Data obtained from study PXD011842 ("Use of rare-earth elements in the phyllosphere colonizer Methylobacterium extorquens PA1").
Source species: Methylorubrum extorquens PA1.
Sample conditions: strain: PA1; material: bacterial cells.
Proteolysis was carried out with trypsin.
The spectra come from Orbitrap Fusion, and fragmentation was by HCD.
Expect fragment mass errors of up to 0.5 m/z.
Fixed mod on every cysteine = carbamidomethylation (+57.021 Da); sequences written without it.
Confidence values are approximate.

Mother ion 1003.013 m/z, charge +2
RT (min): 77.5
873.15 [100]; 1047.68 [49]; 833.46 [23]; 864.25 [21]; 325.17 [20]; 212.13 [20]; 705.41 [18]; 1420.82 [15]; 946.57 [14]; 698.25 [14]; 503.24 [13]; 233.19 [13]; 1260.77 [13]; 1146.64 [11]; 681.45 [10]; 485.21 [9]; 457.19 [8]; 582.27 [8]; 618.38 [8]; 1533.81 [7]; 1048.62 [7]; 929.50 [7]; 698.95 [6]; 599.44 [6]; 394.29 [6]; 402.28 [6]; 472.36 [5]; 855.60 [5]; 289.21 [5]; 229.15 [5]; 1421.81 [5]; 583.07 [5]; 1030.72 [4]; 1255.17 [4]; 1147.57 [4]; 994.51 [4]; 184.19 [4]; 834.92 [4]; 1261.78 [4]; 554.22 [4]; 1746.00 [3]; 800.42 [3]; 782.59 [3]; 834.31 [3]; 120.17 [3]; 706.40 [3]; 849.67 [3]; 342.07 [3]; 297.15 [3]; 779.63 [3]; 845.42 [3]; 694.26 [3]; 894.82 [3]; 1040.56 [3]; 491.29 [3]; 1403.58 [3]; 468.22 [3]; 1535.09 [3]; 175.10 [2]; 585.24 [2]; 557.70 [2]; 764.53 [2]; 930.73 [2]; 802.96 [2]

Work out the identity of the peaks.
175.10,y(1) +R
289.21,y(2) +N
402.28,y(3) +L
503.24,y(4) +T
618.38,y(5) +D
705.41,y(6) +S
833.46,y(7) +Q
946.57,y(8) +L
1047.68,y(9) +T
1146.64,y(10) +V
1260.77,y(11) +N
1420.82,y(12) +C
1533.81,y(13) +L
873.15,y(15)++ +PN
472.36,b(4)
485.21,y(4)-H2O
864.25,y(15)-H2O++
233.19,a(2)
706.40,y(6) isotope
834.31,y(7) isotope
1048.62,y(9) isotope
1147.57,y(10) isotope
1261.78,y(11) isotope
1421.81,y(12) isotope

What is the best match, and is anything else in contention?
FLPNLCNVTLQSDTLNR
Assignment confidence: 99%
Alternative assignments: n/a